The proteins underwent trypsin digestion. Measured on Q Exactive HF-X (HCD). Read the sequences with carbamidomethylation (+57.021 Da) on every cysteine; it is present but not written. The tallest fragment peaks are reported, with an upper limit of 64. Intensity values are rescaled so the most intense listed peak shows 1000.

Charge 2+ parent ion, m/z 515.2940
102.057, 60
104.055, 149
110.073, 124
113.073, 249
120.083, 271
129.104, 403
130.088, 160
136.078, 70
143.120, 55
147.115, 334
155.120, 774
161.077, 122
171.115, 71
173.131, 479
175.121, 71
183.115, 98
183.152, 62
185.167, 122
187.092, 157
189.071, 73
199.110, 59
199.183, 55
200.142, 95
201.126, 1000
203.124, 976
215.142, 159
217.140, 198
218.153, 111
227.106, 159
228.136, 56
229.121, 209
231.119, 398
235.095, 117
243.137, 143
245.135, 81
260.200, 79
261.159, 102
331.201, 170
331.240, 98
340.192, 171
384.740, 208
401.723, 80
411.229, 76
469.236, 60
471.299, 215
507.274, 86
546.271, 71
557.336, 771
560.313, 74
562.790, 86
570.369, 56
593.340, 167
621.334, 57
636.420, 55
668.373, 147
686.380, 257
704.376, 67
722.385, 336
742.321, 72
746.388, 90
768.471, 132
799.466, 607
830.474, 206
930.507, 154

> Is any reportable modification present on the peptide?
None to report.

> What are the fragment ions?
imm. E = 102.06, imm. M = 104.06, y1-18 = 129.10, y1-17 = 130.09, y1 = 147.12, EP-28 internal = 199.11, y2-18 = 200.14, y2-17 = 201.13, a2 = 203.12, IE-28 internal = 215.14, MI-28 internal = 217.14, y2 = 218.15, EP internal = 227.11, b2 = 231.12, IE internal = 243.14, MI internal = 245.14, y3 = 331.24, IEP internal = 340.19, PEIA internal = 411.23, IEPE internal = 469.24, y5 = 557.34, y6-18 = 668.37, y6 = 686.38, y7 = 799.47, y8 = 930.51

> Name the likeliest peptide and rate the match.
VMIEPEIAK
ID confidence: high

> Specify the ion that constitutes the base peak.
The signal at m/z 201.126 is annotated y2-17: the last 2 residues (AK), charge 1+ after loss of ammonia.

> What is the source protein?
FadR family transcriptional regulator (MX635_00485, A0AAW8R9B2, Carnobacterium divergens), residues 106 to 114 (other genes whose proteins hold it: 2).

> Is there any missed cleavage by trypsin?
No missed sites.

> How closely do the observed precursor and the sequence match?
The error is +15.4 ppm relative to the theoretical m/z of 515.2861.